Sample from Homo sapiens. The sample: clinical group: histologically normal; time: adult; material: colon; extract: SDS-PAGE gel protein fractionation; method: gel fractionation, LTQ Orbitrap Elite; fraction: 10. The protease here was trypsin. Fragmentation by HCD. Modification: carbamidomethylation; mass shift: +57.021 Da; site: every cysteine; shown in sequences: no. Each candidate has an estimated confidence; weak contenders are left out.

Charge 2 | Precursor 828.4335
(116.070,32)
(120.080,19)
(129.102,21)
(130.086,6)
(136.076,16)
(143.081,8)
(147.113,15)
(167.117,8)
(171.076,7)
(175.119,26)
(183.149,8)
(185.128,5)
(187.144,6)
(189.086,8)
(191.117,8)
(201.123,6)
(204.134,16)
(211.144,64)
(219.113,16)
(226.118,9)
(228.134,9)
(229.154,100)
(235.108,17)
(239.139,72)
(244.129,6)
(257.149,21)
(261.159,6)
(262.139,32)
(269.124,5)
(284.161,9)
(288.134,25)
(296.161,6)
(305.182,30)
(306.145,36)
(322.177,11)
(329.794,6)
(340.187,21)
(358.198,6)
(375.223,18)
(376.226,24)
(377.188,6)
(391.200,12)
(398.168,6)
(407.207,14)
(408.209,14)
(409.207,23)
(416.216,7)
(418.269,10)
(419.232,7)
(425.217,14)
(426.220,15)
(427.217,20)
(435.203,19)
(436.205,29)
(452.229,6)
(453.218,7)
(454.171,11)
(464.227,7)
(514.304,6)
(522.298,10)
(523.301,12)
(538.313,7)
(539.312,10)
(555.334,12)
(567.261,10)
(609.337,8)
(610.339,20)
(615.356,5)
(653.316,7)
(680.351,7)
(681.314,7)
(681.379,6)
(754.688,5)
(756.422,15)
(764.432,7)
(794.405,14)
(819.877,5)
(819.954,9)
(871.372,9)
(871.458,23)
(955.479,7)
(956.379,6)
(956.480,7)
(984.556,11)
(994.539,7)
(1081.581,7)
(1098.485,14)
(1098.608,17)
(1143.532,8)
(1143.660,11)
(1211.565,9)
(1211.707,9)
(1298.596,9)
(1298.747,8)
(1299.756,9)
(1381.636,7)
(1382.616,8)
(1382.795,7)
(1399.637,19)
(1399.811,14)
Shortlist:
#1 (+42.01)-TITSLNLDSNHITGK | 99%
Modified residues: acetylation on the N-terminus
Chemical formula: C70H118N20O26
Calculated monoisotopic mass: 1654.8526 Da
Share of listed intensity explained: 29%
Bond coverage: 7 of 14
Protein match: Leiomodin-1 (LMOD1, P29536)
Protein positions: 388-402
Species: Homo sapiens
Neutral mass: 1654.852 Da
Fragment matches: 116.070 is a1 | 129.102 is y1-H2O | 130.086 is y1-NH3 | 147.113 is y1 | 204.134 is y2 | 229.154 is a2 | 239.139 is b2-H2O | 257.149 is b2 | 305.182 is y3 | 340.187 is b3-H2O | 358.198 is b3 | 416.216 is internal TSLN | 418.269 is y4 | 427.217 is b4-H2O | 454.171 is internal DSNH | 555.334 is y5